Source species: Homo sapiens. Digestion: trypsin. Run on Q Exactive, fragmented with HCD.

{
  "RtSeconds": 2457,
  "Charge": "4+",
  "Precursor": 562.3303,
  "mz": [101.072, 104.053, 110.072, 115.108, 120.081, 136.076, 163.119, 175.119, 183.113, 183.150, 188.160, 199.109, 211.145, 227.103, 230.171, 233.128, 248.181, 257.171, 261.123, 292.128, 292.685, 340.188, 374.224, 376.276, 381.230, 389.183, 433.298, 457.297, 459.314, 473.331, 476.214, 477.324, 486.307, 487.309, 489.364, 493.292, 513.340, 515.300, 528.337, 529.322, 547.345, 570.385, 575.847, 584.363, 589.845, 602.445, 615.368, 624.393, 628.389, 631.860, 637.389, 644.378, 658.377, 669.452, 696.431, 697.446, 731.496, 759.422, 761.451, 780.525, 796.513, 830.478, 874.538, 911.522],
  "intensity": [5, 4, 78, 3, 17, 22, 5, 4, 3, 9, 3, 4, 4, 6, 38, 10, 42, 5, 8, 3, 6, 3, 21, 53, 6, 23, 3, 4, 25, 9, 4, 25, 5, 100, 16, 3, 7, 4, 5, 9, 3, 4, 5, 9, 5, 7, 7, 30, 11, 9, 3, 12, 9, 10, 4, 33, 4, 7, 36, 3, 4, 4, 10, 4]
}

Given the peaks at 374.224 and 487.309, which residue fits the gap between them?
The step is 113.085; leucine or isoleucine (L/I) has residue mass 113.084 and matches it.

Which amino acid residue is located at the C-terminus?
Lysine, K.

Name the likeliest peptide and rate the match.
(tmt)-SGIPIVTSPYQIHFTK(tmt) (confident, 99%)

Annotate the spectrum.
101.072 immonium Q | 110.072 immonium H | 120.081 immonium F | 136.076 immonium Y | 183.150 internal IP-CO | 211.145 internal IP | 230.171 whole tag | 233.128 internal PY-CO | 261.123 internal PY | 292.128 internal YQ | 374.224 b2 | 376.276 y1 | 381.230 y4²⁺ | 389.183 internal PYQ | 459.314 a3 | 476.214 internal SPYQ | 477.324 y2 | 487.309 b3 | 493.292 y6-NH3²⁺ | 584.363 b4 | 624.393 y3 | 631.860 y8²⁺ | 669.452 a5 | 697.446 b5 | 761.451 y4 | 796.513 b6 | 874.538 y5

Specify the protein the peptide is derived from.
Complement C3 (C3, P01024), residues 344 to 359.

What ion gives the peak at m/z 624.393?
The ion y3 accounts for m/z 624.393: the last 3 residues (FTK), charge 1+.